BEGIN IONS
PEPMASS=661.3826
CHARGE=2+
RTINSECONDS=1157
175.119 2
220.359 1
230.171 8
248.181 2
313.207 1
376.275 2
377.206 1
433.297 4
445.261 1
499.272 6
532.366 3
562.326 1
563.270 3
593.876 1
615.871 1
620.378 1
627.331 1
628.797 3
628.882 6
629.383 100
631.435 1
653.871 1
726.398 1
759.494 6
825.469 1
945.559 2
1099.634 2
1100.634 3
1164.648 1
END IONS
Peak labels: 629.383: prec-CH4SO++ | 230.171: cleaved tag | 759.494: y6 | 499.272: b3-CH4SO | 433.297: y2 | 532.366: y3 | 563.270: b3 | 376.275: y1 | 945.559: y8 | 377.206: b1 | 631.435: y4 | 726.398: b6-CH4SO | 627.331: b5-CH4SO | 825.469: b7-CH4SO
Putative IDs:
- [TMT6plex]-M[Oxidation]ADGAVVGK[TMT6plex]	good
PTMs: a TMT 6/10/11-plex tag on the N-terminus, oxidation on M1 and a TMT 6/10/11-plex tag on K9
Formula: C51[13C]8H102N12[15N]2O17S
Error: +2.2 ppm
Neutral mass: 1320.751 Da
Specificity: one end was not made by the enzyme
Order not shown by the fragments: A2-D3, G4-A5

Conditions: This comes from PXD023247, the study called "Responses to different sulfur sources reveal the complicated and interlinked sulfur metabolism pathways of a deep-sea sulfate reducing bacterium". The material is from Oceanidesulfovibrio marinus. Recorded for this sample: run type: fraction series; strain: CS1; material: cells. Proteins were digested with trypsin. The instrument was Q Exactive Plus, and the fragmentation method was HCD.